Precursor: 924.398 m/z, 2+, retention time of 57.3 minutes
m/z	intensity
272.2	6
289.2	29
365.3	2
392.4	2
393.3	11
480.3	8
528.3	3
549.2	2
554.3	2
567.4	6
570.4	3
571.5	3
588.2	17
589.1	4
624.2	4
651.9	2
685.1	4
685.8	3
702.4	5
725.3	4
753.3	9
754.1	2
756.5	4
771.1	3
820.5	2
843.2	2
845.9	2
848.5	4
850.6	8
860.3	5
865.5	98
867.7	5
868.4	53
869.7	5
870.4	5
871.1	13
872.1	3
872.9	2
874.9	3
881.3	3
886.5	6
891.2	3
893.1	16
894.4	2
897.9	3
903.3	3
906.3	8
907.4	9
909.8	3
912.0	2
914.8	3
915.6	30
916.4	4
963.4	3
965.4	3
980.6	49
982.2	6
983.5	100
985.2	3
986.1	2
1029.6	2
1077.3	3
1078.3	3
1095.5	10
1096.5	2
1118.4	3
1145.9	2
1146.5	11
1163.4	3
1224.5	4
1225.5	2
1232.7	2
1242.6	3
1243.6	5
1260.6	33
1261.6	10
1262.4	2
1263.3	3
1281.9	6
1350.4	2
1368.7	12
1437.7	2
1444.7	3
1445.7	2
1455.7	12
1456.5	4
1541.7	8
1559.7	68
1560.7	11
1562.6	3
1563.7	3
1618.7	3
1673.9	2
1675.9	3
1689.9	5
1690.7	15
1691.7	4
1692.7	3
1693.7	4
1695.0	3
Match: [TMT6plex]-YSSGEDDYNPSDNR
Conf.: firm, 99%
Alternative assignments: nothing close
Modified residues: a TMT 6/10/11-plex tag on the N-terminus | Formula: C73[13C]4H111N20[15N]O32 | Monoisotopic mass: 1846.7809 Da | Matched intensity: 74% | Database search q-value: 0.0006 | Source protein: Epsin (PAPYR_635, A0ABQ8UU48) | Location: 292-305 | Species: Paratrimastix pyriformis | Order taken from the database: P10-S11
Fragment matches:
272.2	y2-NH3
289.2	y2
365.3	a1
393.3	b1
480.3	b2
567.4	b3
588.2	y5
589.1	y5 M+1
624.2	b4
702.4	y6
725.3	a5
753.3	b5
754.1	b5 M+1
848.5	y7-NH3
850.6	b6-H2O
865.5	y7
868.4	b6
915.6	precursor-H2O 2+
963.4	y8-NH3
965.4	b7-H2O
980.6	y8
983.5	b7
1095.5	y9
1096.5	y9 M+1
1146.5	b8
1224.5	y10
1225.5	y10 M+1
1242.6	b9-H2O
1243.6	b9-NH3
1260.6	b9
1261.6	b9 M+1
1368.7	y12
1437.7	y13-H2O
1444.7	b11
1445.7	b11 M+1
1455.7	y13
1541.7	b12-H2O
1559.7	b12
1560.7	b12 M+1
1673.9	b13

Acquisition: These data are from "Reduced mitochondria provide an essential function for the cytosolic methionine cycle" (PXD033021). Species of origin: Paratrimastix pyriformis. The sample: material: cells; tmt channels: differential centrifugation subcellular fractions (LOPIT). Enzymatic digestion was performed using trypsin. Which instrument and fragmentation? Orbitrap Fusion and CID. Fragments were measured at unit resolution, so match them within 0.5 m/z.